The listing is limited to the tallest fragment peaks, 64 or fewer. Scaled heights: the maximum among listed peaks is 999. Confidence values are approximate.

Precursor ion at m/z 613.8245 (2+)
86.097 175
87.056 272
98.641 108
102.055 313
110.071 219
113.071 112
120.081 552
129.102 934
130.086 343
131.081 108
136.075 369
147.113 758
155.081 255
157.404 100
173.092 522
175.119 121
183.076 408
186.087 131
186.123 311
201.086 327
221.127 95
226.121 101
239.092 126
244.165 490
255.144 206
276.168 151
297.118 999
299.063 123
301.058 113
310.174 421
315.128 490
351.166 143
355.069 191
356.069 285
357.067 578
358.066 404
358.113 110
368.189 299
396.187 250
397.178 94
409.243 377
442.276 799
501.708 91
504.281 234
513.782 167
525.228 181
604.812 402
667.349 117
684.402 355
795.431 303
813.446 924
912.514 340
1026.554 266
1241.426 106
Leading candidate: EANVEFKVYK [0.99]
Mods: none
Formula: C57H87N13O17
Theoretical neutral mass: 1225.6343 Da
Precursor error: +0.1 ppm
Protein: Large ribosomal subunit protein uL10 (rplJ, A0ABM5M3K1)
Position in protein: 47-56
Species: Bacillus atrophaeus
Precursor neutral mass: 1225.634 Da
Residues the ladder does not order: E1-A2, F6-K7
Interpreted peaks:
147.113 → y1
310.174 → y2
409.243 → y3
684.402 → y5
813.446 → y6
912.514 → y7
1026.554 → y8
513.782 → y8²⁺
201.086 → b2
315.128 → b3
129.102 → y1-H2O
130.086 → y1-NH3
795.431 → y6-H2O
183.076 → b2-H2O
297.118 → b3-H2O
396.187 → b4-H2O
525.228 → b5-H2O
102.055 → a1
173.092 → a2
604.812 → precursor-H2O²⁺
186.087 → internal-AN
276.168 → internal-FK
504.281 → internal-VEFK
87.056 → imm N
120.081 → imm F
136.075 → imm Y

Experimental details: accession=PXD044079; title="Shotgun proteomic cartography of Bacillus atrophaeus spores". Sample source (organism): Bacillus atrophaeus ATCC 9372. The sample: strain: ATCC 9372; material: spores; extract: SDS-PAGE single band, trypsin digest. Protease for the digest: trypsin. Run on Q Exactive HF.